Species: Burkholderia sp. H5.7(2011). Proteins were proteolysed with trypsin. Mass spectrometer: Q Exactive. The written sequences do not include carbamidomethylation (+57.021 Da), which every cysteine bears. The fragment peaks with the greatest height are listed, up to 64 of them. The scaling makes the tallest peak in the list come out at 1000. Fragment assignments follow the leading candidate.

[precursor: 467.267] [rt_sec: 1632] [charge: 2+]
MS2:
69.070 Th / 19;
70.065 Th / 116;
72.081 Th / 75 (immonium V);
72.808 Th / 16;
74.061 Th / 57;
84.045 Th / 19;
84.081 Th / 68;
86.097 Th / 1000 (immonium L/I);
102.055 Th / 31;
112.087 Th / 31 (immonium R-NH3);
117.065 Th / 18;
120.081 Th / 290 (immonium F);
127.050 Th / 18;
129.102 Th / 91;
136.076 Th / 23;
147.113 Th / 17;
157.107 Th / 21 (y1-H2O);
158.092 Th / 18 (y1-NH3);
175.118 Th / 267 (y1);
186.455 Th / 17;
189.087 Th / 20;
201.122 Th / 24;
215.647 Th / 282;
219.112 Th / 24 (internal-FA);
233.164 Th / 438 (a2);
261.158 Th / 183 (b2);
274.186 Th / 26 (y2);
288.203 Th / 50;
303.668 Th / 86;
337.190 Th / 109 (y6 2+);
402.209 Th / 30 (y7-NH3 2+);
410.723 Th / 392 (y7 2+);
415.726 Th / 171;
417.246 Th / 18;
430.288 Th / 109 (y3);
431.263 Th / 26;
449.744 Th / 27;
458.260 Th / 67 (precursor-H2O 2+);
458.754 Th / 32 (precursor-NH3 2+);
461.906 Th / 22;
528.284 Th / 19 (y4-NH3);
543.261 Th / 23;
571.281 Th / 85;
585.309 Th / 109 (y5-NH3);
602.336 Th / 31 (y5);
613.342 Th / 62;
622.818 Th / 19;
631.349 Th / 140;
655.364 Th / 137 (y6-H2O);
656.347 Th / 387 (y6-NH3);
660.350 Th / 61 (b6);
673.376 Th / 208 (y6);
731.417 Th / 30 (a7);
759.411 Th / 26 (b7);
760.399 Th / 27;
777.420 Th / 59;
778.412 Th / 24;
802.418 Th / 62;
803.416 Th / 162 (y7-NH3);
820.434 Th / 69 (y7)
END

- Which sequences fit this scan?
  IFAGDRVR
P(correct): 99%

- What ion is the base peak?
  The annotation at m/z 86.097 is immonium L/I, which stands for the immonium ion of leucine or isoleucine.

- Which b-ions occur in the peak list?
  b2, b6 and b7.

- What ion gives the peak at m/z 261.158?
  It is b2 at m/z 261.158: the first 2 residues (IF), charge 1+.

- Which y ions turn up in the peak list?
  y1, y2, y3, y5, y6 and y7.